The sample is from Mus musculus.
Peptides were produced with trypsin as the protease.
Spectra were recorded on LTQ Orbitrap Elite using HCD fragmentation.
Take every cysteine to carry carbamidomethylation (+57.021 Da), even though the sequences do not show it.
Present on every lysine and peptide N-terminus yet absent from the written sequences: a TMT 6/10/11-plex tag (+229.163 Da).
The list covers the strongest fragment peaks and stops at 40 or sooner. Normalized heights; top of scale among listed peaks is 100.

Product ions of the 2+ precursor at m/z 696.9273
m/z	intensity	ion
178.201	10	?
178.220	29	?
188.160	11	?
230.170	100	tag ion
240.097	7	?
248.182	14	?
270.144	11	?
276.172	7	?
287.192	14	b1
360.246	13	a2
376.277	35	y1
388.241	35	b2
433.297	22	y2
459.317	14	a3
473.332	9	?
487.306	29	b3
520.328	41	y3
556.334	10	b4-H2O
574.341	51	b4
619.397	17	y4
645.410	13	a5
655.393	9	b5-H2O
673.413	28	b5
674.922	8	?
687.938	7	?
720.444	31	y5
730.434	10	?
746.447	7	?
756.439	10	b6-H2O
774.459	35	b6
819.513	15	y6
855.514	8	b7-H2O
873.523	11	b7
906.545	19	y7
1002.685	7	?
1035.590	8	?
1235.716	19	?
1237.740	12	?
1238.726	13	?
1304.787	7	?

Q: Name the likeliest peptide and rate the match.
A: GTVSVTVSGK
Estimated confidence: secure, 99%
Alternative assignments: none

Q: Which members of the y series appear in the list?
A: y1, y2, y3, y4, y5, y6 and y7.

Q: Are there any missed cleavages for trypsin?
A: There are none.

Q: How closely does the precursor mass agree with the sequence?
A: Calc. m/z 696.9268, error +0.8 ppm.